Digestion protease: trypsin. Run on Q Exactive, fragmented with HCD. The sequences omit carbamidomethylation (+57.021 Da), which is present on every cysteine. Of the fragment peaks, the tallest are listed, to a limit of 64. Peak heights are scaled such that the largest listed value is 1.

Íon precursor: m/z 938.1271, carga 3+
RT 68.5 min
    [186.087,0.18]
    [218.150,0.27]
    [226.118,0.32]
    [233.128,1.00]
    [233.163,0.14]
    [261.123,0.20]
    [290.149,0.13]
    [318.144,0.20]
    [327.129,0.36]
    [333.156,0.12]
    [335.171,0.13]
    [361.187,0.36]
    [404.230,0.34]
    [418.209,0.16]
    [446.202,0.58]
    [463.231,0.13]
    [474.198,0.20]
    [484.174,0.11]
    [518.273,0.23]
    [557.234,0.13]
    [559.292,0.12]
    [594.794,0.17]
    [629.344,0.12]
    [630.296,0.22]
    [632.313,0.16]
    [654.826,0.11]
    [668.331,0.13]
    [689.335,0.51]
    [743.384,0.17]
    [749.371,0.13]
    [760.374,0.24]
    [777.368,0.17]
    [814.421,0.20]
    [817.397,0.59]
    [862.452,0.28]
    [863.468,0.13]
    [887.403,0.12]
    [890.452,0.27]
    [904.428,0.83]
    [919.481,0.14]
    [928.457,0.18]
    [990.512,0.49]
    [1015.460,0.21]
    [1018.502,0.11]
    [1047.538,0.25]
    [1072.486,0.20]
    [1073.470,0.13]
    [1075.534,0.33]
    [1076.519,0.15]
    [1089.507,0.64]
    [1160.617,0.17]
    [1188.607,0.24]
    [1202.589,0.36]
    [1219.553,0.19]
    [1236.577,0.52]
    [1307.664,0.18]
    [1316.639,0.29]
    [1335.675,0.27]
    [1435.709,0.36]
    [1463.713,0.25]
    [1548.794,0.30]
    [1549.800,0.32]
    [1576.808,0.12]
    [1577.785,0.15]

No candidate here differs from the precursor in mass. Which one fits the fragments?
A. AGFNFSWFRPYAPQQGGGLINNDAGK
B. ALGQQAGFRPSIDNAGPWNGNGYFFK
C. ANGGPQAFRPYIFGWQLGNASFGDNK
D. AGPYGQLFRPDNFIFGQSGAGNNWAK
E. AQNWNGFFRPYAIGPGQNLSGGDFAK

Candidate D: AGPYGQLFRPDNFIFGQSGAGNNWAK. Matched b and y fragment ions: 1 for A, 1 for B, 1 for C, 17 for D and 1 for E.

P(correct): 99%
Peak annotations: y2 218.150 | y3 404.230 | y4 518.273 | y5 632.313 | y6 689.335 | y7 760.374 | y8 817.397 | y9 904.428 | y11 1089.507 | y12 1236.577 | b3 226.118 | b5 446.202 | b9 990.512 | b11 1202.589 | b12 1316.639 | b13 1463.713 | b14 1576.808 | y9-17 887.403 | y10-17 1015.460 | y11-17 1072.486 | y12-17 1219.553 | b6-17 557.234 | b19-17^2 1018.502 | a5 418.209 | a13 1435.709 | a14 1548.794 | GQ internal 186.087 | PY-28 internal 233.128 | PY internal 261.123 | GPY internal 318.144 | PDN internal 327.129 | FGQ internal 333.156 | PDNF internal 474.198 | PYGQL internal 559.292 | a14 M+1 1549.800